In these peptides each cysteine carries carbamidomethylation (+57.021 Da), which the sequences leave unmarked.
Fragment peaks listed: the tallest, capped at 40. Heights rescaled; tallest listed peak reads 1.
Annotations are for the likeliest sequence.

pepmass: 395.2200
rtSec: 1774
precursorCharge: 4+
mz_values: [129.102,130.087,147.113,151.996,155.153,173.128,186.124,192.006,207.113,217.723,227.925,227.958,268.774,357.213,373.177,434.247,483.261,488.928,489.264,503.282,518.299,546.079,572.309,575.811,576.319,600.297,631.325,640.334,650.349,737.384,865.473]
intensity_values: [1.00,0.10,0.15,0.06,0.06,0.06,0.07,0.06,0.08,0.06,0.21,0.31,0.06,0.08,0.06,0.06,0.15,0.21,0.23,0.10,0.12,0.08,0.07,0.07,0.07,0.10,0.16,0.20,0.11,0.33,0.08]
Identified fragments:
| m/z | ion |
|---|---|
| 147.113 | y(1) +K |
| 503.282 | y(4) +EQV |
| 650.349 | y(5) +F |
| 737.384 | y(6) +S |
| 865.473 | y(7) +K |
| 518.299 | y(9)++ +GL |
| 575.811 | y(10)++ +N(+0.98) |
| 640.334 | y(11)++ +E |
| 488.928 | y(13)+++ +GK |
| 600.297 | b(6) |
| 129.102 | y(1)-H2O |
| 130.087 | y(1)-NH3 |
| 357.213 | y(3)-NH3 |
| 631.325 | y(11)-H2O++ |
| 489.264 | y(13)+++ M+1 |
Top hit: IGKEN(+0.98)GLKSFEQVK
Estimated confidence: near certain, 98%
Next best: none found
Modified residues: deamidation on N5; Chemical formula: C70H116N18O23; Calculated monoisotopic mass: 1576.8461 Da; Precursor mass error: +3.0 ppm; Matched intensity: 66%; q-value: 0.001; Residues whose order the peaks leave open: G2-K3, E11-V13

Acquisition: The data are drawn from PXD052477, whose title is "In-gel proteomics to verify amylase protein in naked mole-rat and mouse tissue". The study's record names Mus musculus and Heterocephalus glaber. Sample details: extract: in-gel tryptic digest. The digesting enzyme was trypsin. Mass spectrometer Orbitrap Exploris 480, fragmentation HCD.